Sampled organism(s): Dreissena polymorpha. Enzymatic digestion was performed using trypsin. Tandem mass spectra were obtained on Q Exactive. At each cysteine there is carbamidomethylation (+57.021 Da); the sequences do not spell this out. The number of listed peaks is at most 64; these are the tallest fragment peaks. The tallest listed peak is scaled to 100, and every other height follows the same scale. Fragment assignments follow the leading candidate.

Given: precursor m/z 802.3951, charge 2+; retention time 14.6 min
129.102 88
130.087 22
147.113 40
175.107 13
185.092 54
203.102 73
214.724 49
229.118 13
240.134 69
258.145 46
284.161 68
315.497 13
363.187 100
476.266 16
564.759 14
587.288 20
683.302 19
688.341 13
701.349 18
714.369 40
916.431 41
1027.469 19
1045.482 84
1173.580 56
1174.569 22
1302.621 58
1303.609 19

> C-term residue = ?
Residue: lysine (K).

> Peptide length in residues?
Residues: 14.

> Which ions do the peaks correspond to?
mz,ion
147.113,y1
363.187,y3
476.266,y4
714.369,y6
916.431,y8
1045.482,y9
1173.580,y10
587.288,y10^2
1302.621,y11
701.349,y12^2
203.102,b2
688.341,b6
564.759,b10^2
129.102,y1-18
130.087,y1-17
258.145,y2-18
1027.469,y9-18
185.092,b2-18
284.161,b3-18
175.107,a2
229.118,int VE

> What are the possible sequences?
TTVEKESDTHISEK (near certain)

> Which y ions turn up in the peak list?
y1, y3, y4, y6, y8, y9, y10, y11 and y12.

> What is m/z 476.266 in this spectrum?
m/z 476.266 represents y4, namely the last 4 residues (ISEK), charge 1+.